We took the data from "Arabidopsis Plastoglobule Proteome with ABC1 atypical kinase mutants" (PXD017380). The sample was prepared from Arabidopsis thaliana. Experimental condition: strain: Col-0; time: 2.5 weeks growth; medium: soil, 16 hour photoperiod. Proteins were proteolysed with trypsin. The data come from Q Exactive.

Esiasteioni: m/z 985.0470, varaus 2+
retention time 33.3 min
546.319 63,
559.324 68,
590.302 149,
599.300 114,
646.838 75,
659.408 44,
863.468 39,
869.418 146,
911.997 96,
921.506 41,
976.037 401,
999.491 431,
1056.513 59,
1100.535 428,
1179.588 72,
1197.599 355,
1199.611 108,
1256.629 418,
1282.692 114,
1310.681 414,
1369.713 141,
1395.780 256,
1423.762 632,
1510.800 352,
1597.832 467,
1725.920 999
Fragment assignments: 1725.920 = b15+; 1423.762 = b12+; 1597.832 = b14+; 1310.681 = b11+; 976.037 = parent-H2O++; 1197.599 = b10+; 1510.800 = b13+; 590.302 = b10-H2O++; 869.418 = b7+; 1282.692 = a11+; 599.300 = b10++; 911.997 = b16++; 646.838 = b11-H2O++; 1179.588 = b10-H2O+; 546.319 = y5+; 659.408 = y6+; 863.468 = b15++
Ranking:
* ASYLRYDLNTIISSKPK, 99%
Chemical formula: C89H145N23O27; Theoretical neutral mass: 1968.0680 Da; Error: +5.8 ppm; Share of listed intensity explained: 70%; Backbone bonds with an ion: 8 of 16; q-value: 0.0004; Order not shown by the fragments: A1-D7, L8-T10
Likely interfering peptide: AIVNSDLGVTPNNDGDVIR, charge 2, m/z 985.01; its peaks: 559.324 = y5+; 999.491 = y9+; 1100.535 = y10+; 1199.611 = y11+; 1256.629 = y12+; 1369.713 = y13+